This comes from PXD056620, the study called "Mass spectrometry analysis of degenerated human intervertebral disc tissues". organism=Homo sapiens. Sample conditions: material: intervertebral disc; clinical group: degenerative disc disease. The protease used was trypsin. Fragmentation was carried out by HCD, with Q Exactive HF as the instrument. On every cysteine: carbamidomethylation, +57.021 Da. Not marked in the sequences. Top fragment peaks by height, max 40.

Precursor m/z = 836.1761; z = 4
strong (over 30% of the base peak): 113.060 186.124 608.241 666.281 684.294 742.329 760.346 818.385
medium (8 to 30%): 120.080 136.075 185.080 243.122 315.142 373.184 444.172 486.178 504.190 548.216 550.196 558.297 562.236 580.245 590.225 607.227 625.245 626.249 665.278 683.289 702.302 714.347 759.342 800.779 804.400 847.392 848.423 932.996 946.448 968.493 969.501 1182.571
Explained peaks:
  558.297 y6+
  760.346 y8+
  847.392 y9+
  1182.571 y12+
  932.996 y19++
  968.493 y20++
  848.423 y25+++
  946.448 b10+
  742.329 y8-H2O+
  186.124 a2+
  120.080 Imm-F
Best match: NVPLSSGSGFIMSEAGLIITNAHVVSSN(deam)SAAPGR - 60%